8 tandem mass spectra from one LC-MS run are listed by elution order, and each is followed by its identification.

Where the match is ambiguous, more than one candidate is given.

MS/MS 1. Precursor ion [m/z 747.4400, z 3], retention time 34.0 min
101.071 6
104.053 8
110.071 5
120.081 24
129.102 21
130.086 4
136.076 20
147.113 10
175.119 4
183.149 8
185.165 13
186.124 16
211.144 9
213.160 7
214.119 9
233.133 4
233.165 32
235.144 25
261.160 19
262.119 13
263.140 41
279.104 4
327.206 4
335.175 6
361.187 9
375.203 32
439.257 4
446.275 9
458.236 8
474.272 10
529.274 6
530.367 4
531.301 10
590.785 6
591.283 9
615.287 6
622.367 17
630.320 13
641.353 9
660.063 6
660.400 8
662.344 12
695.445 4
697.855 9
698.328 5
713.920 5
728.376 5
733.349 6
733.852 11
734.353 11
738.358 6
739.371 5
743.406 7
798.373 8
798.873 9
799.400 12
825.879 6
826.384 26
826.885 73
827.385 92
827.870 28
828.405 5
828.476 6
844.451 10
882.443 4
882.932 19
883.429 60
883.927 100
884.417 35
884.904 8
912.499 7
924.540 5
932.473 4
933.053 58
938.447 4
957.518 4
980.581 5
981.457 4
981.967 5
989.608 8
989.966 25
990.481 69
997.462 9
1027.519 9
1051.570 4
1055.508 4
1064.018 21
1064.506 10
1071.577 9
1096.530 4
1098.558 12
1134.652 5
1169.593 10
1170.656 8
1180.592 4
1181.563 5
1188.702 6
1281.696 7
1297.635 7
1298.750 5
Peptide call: YVIPIIDKKVNLTITAGPER (99%)
Precursor error: +1.9 ppm | Intensity explained: 19% | Bonds covered: 12 of 19 | Observed mass: 2239.298 Da | Order taken from the database: Y1-V2, P4-D7, N11-L12, G17-E19
Peak annotations:
m/z 136.076: Imm-Y
m/z 175.119: y1
m/z 235.144: a2
m/z 263.140: b2
m/z 458.236: y4
m/z 529.274: y5
m/z 622.367: y17(3+)
m/z 630.320: y6
m/z 641.353: y12-17(2+)
m/z 660.063: y18(3+)
m/z 660.400: y18(3+) isotope
m/z 713.920: y13(2+)
m/z 743.406: y7
m/z 844.451: y8
m/z 933.053: y17(2+)
m/z 980.581: y18-18(2+)
m/z 1071.577: y10
m/z 1170.656: y11
m/z 1298.750: y12
Likely co-fragmented peptide: RFVQMYGDVVLGVQKTPDEDHEPFETAIAAIKK (5+, m/z 747.19): y1 147.113, y5 530.367, b4 531.301, b5 662.344, b8 997.462, b9 1096.530, y11 1188.702

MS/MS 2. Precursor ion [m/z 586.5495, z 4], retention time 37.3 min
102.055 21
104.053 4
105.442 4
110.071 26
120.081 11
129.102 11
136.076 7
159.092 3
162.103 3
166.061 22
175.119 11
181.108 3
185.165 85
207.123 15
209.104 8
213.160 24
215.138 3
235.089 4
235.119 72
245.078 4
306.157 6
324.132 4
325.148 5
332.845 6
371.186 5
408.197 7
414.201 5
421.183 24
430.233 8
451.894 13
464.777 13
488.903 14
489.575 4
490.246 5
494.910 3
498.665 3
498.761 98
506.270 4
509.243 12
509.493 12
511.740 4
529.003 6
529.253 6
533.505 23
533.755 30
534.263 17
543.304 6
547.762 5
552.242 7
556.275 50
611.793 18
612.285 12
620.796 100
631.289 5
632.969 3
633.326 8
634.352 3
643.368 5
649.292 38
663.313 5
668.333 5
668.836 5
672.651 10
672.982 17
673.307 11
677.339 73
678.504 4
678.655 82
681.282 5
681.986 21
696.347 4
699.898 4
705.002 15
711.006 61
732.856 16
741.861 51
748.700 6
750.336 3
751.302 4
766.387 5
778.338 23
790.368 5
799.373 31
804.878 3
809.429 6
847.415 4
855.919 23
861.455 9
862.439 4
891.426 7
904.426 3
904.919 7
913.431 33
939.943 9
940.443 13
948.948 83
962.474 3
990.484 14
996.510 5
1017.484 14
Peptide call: VLPHADLDELEDHFRYAFR (90%)
Precursor error: +10.4 ppm | Intensity explained: 80% | Bonds covered: 14 of 18 | Observed mass: 2342.169 Da | Order taken from the database: F14-F18
Peak annotations:
m/z 102.055: Imm-E
m/z 110.071: Imm-H
m/z 120.081: Imm-F
m/z 136.076: Imm-Y
m/z 175.119: y1
m/z 181.108: int. HA-28
m/z 185.165: a2
m/z 207.123: int. PH-28
m/z 209.104: int. HA
m/z 213.160: b2
m/z 235.119: int. PH
m/z 245.078: int. DE
m/z 306.157: int. PHA
m/z 324.132: int. HAD
m/z 332.845: y7(3+)
m/z 371.186: y8(3+)
m/z 414.201: y9(3+)
m/z 421.183: int. PHAD
m/z 430.233: y6(2+)
m/z 451.894: y10(3+)
m/z 490.246: y7-17(2+)
m/z 494.910: y11(3+)
m/z 498.761: y7(2+)
m/z 509.243: y16(4+)
m/z 509.493: y16(4+) isotope
m/z 533.505: y17(4+)
m/z 533.755: y17(4+) isotope
m/z 547.762: y8-17(2+)
m/z 556.275: y8(2+)
m/z 611.793: y9-18(2+)
m/z 612.285: y9-17(2+)
m/z 620.796: y9(2+)
m/z 632.969: y15(3+)
m/z 649.292: int. PHADLD
m/z 668.333: y10-18(2+)
m/z 668.836: y10-18(2+) isotope
m/z 677.339: y10(2+)
m/z 678.655: y16(3+)
m/z 711.006: y17(3+)
m/z 732.856: y11-18(2+)
m/z 741.861: y11(2+)
m/z 748.700: y18(3+)
m/z 790.368: y12-18(2+)
m/z 799.373: y12(2+)
m/z 855.919: y13(2+)
m/z 861.455: b8
m/z 904.426: y14-18(2+)
m/z 904.919: y14-17(2+)
m/z 913.431: y14(2+)
m/z 939.943: y15-18(2+)
m/z 940.443: y15-17(2+)
m/z 948.948: y15(2+)
m/z 990.484: b9
m/z 996.510: y7
m/z 1017.484: y16(2+)

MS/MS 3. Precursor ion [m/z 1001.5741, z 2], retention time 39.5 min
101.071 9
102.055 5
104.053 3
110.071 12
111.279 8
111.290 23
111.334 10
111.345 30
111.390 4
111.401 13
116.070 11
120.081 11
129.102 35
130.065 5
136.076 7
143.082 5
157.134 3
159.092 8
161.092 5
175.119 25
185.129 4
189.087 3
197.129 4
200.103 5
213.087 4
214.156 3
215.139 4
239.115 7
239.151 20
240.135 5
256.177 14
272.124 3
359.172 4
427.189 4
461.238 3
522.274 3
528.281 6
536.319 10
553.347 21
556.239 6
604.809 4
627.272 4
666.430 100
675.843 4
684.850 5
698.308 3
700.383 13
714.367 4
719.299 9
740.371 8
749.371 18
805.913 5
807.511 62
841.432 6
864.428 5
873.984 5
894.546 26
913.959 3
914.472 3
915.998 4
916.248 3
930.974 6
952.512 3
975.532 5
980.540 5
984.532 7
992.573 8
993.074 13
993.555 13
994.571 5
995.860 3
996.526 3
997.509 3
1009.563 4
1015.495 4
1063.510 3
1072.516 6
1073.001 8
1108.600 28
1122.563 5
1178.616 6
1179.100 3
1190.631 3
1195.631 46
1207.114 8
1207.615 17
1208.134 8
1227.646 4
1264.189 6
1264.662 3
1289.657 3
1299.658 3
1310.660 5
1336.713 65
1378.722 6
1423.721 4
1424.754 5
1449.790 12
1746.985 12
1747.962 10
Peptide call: VRPLILDGEDLDLPPALR (99%)
Precursor error: +3.9 ppm | Intensity explained: 47% | Bonds covered: 8 of 17 | Observed mass: 2001.134 Da | Order taken from the database: V1-R2, P3-L6, G8-E9, L11-D12, P14-L17
Peak annotations:
m/z 102.055: Imm-E
m/z 157.134: int. AL-28
m/z 175.119: y1
m/z 185.129: int. AL
m/z 239.151: b2-17
m/z 256.177: b2
m/z 536.319: y5-17
m/z 553.347: y5
m/z 666.430: y6
m/z 807.511: b7
m/z 873.984: y16(2+)
m/z 894.546: y8
m/z 992.573: p-18(2+)
m/z 993.074: p-18(2+) isotope
m/z 1009.563: y9
m/z 1108.600: b10
m/z 1178.616: y11-17
m/z 1195.631: y11
m/z 1310.660: y12
m/z 1336.713: b12
m/z 1449.790: b13

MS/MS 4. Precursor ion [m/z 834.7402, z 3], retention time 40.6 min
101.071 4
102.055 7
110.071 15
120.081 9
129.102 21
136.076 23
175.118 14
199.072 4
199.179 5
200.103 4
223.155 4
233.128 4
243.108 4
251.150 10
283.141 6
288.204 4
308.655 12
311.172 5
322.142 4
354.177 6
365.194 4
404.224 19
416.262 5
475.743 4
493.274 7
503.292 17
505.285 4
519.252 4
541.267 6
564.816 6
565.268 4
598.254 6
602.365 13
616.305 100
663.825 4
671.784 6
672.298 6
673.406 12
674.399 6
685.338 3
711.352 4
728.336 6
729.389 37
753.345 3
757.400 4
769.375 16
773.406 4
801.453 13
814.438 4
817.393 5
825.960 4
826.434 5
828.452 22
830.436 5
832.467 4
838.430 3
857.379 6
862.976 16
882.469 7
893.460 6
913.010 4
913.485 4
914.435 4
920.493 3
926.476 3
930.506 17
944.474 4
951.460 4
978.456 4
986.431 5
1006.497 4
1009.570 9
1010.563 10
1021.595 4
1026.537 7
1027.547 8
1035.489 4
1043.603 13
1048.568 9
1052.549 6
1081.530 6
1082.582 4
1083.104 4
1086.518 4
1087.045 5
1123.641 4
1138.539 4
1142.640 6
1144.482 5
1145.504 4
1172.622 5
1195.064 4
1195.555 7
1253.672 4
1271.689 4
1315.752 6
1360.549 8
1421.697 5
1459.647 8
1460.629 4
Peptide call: HLNAEYEEGTSEVIEQAVSQLR (99%)
Precursor error: -1.9 ppm | Intensity explained: 31% | Bonds covered: 18 of 21 | Observed mass: 2501.199 Da | Order taken from the database: H1-L2, A4-E5, G9-T10
Peak annotations:
m/z 101.071: Imm-Q
m/z 102.055: Imm-E
m/z 110.071: Imm-H
m/z 136.076: Imm-Y
m/z 175.118: y1
m/z 223.155: a2
m/z 251.150: b2
m/z 283.141: b5(2+)
m/z 288.204: y2
m/z 365.194: b3
m/z 416.262: y3
m/z 503.292: y4
m/z 565.268: b5
m/z 602.365: y5
m/z 671.784: b12-18(2+)
m/z 673.406: y6
m/z 728.336: b6
m/z 801.453: y7
m/z 857.379: b7
m/z 913.485: y8-17
m/z 930.506: y8
m/z 986.431: b8
m/z 1035.489: b19-17(2+)
m/z 1043.603: y9
m/z 1142.640: y10
m/z 1144.482: b10
m/z 1253.672: y11-18
m/z 1271.689: y11
m/z 1360.549: b12
m/z 1459.647: b13

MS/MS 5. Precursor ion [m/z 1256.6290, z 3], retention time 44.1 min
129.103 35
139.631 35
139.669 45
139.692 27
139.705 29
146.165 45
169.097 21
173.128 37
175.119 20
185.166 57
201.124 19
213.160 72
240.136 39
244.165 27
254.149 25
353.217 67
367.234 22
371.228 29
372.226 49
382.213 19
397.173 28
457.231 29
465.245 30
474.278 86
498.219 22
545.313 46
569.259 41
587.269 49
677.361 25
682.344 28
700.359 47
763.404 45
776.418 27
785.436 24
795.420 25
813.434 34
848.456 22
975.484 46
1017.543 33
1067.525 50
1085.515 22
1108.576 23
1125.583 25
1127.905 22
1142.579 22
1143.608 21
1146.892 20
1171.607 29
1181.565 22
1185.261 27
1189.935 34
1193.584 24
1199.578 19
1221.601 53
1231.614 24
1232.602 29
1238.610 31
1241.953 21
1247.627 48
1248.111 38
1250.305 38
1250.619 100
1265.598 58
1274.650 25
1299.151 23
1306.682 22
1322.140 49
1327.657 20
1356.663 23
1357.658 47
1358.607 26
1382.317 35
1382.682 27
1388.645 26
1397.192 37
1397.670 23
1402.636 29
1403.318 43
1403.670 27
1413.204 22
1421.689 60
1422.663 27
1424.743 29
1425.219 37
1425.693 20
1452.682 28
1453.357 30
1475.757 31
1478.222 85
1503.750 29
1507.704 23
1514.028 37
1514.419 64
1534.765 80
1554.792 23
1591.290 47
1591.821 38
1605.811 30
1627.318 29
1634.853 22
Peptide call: TVEDAAILLQAISGHDRKDSTSANCPVPDFEAALGR (90%)
Precursor error: +1.8 ppm | Intensity explained: 37% | Bonds covered: 17 of 35 | Observed mass: 3766.865 Da | Order taken from the database: T1-V2, E3-A6, S13-G14, H15-D16, R17-D19, S20-A23, P26-V27, P28-D29, F30-G35
Peak annotations:
m/z 173.128: a2
m/z 175.119: y1
m/z 201.124: b2
m/z 382.213: y7(2+)
m/z 498.219: b5-18
m/z 569.259: b6-18
m/z 587.269: b6
m/z 682.344: b7-18
m/z 700.359: b7
m/z 763.404: y7
m/z 795.420: b8-18
m/z 813.434: b8
m/z 975.484: y9
m/z 1017.543: b19(2+)
m/z 1067.525: y20(2+)
m/z 1108.576: b11-17
m/z 1171.607: y11
m/z 1193.584: y22(2+)
m/z 1238.610: b24-18(2+)
m/z 1247.627: b24(2+)
m/z 1250.619: p-18(3+)
m/z 1265.598: y24(2+)
m/z 1299.151: b25(2+)
m/z 1322.140: y25(2+)
m/z 1357.658: y26(2+)
m/z 1388.645: y13
m/z 1397.192: b27(2+)
m/z 1421.689: y27(2+)
m/z 1478.222: y28(2+)
m/z 1534.765: y29(2+)
m/z 1591.290: y30(2+)
m/z 1634.853: b16

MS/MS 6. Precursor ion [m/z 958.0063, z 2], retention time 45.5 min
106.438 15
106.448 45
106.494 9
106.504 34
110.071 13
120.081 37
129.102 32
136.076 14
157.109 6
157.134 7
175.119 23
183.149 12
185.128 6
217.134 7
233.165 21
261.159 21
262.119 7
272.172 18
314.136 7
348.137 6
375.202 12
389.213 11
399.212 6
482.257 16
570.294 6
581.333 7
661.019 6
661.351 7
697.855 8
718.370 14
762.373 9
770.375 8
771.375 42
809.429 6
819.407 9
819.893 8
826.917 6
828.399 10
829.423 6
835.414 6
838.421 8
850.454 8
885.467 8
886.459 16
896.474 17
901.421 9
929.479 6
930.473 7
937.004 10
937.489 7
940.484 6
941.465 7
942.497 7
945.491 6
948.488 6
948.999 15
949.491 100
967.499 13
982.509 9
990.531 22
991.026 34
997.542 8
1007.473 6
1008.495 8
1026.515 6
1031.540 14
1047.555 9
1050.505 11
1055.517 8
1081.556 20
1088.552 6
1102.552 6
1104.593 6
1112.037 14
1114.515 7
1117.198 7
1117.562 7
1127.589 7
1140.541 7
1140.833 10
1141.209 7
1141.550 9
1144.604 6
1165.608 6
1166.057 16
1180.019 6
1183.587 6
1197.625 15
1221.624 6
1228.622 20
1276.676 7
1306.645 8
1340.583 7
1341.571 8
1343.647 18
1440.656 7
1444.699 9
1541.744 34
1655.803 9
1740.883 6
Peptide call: RGGGAPIAAFVAEMNNLAR (90%)
Precursor error: +4.5 ppm | Intensity explained: 23% | Bonds covered: 6 of 18 | Observed mass: 1913.998 Da | Order taken from the database: R1-A5, P6-I7, A8-V11, A12-E13, M14-L17
Peak annotations:
m/z 120.081: Imm-F
m/z 157.109: y1-18
m/z 175.119: y1
m/z 389.213: int. AAFV
m/z 399.212: b5
m/z 570.294: y5-17
m/z 718.370: y6
m/z 770.375: b16-17(2+)
m/z 826.917: b17-17(2+)
m/z 835.414: b17(2+)
m/z 901.421: y8-17
m/z 948.999: p-18(2+)
m/z 949.491: p-17(2+)
m/z 997.542: b11
m/z 1197.625: b13
m/z 1306.645: y12
m/z 1740.883: b18
Likely co-fragmented peptide: IFNPTDFNASDIVSTFK (2+, m/z 958.47): b2 261.159, b3 375.202, y4 482.257, y8 896.474, y9 967.499, y11 1228.622, y12 1343.647, y14 1541.744

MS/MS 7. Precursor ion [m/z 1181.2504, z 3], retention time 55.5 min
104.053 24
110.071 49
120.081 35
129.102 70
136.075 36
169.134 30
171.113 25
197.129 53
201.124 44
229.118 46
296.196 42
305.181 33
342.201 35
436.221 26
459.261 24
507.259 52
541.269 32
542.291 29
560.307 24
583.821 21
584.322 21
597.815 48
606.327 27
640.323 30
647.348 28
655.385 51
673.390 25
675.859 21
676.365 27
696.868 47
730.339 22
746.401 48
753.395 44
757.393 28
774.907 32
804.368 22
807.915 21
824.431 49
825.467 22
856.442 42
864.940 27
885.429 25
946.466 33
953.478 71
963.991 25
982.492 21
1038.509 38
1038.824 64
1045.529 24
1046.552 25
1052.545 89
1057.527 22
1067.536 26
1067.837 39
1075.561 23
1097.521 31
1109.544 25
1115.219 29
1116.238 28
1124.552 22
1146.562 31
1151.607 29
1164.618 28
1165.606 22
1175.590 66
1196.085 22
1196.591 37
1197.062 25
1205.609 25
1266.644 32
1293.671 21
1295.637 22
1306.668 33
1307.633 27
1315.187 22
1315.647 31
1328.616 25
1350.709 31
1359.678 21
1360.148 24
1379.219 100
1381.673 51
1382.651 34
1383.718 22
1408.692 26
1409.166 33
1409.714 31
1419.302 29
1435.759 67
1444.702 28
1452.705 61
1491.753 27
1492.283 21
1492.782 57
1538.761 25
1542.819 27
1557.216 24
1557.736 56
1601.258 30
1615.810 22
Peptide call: TPHMMLLRGQNIVGYTNYADDVVEAFVAMSAK (99%)
Precursor error: +2.5 ppm | Intensity explained: 38% | Bonds covered: 21 of 31 | Observed mass: 3540.729 Da | Order taken from the database: T1-P2, H3-L7, R8-Q10, T16-N17, S30-K32
Peak annotations:
m/z 104.053: Imm-M
m/z 110.071: Imm-H
m/z 120.081: Imm-F
m/z 129.102: y1-18
m/z 136.075: Imm-Y
m/z 171.113: a2
m/z 201.124: y2-17
m/z 305.181: y3
m/z 436.221: y4
m/z 507.259: y5
m/z 606.327: y6
m/z 640.323: b11(2+)
m/z 696.868: b12(2+)
m/z 746.401: b13(2+)
m/z 753.395: y7
m/z 774.907: b14(2+)
m/z 824.431: b7
m/z 856.442: b15(2+)
m/z 953.478: y9
m/z 963.991: b17(2+)
m/z 1045.529: b18(2+)
m/z 1052.545: y10
m/z 1115.219: y30(3+)
m/z 1151.607: y11
m/z 1165.606: b10
m/z 1175.590: p-17(3+)
m/z 1196.085: b21(2+)
m/z 1196.591: b21(2+) isotope
m/z 1266.644: y12
m/z 1359.678: b24(2+)
m/z 1381.673: y13
m/z 1452.705: y14

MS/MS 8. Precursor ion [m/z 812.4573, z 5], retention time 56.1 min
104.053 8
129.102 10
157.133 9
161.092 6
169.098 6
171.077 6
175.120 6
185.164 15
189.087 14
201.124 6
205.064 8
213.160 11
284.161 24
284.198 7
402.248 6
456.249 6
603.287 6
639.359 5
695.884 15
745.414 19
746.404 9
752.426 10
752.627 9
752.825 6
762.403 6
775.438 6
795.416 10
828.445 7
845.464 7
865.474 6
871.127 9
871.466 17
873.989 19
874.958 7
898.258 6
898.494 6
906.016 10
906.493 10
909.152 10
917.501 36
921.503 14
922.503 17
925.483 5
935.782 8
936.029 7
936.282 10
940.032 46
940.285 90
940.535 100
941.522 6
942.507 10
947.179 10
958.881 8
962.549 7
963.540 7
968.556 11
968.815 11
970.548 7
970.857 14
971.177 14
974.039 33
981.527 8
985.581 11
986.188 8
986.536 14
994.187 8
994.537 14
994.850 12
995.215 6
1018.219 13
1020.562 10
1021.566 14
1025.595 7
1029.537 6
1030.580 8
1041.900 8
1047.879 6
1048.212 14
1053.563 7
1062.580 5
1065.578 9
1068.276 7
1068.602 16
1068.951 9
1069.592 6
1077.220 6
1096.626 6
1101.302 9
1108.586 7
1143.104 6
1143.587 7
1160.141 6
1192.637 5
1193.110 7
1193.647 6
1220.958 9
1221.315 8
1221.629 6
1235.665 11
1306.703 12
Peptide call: TSLPASSLVETVANKIKQMILSGSLVNILPGERELGHR (90%)
Precursor error: +3.5 ppm | Intensity explained: 23% | Bonds covered: 12 of 37 | Observed mass: 4057.250 Da | Order taken from the database: T1-S2, L3-L8, E10-K17, Q18-M19, S24-L25, N27-H37
Peak annotations:
m/z 104.053: Imm-M
m/z 161.092: a2
m/z 171.077: b2-18
m/z 175.120: y1
m/z 189.087: b2
m/z 284.161: b3-18
m/z 456.249: int. PASSL
m/z 695.884: y12(2+)
m/z 745.414: y13(2+)
m/z 845.464: y15(2+)
m/z 865.474: y16-17(2+)
m/z 873.989: y16(2+)
m/z 917.501: y17(2+)
m/z 974.039: y18(2+)
m/z 1021.566: y19-18(2+)
m/z 1030.580: y19(2+)
m/z 1068.276: y29(3+)
m/z 1068.602: y29(3+) isotope
m/z 1101.302: y30(3+)
m/z 1160.141: y21(2+)

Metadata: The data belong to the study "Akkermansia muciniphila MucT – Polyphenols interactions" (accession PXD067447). Organism of origin: Akkermansia muciniphila ATCC BAA-835. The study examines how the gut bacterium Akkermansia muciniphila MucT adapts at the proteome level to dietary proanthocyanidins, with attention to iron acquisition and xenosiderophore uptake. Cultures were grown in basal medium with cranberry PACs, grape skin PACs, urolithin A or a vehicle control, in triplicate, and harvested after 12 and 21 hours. Recorded for this sample: strain: MucT (ATCC BAA-835); material: cells; medium: basal medium; treatment: vehicle control; time: 12 h. Protease for the digest: trypsin. MS2 spectra: HCD, acquired on Orbitrap Exploris 480.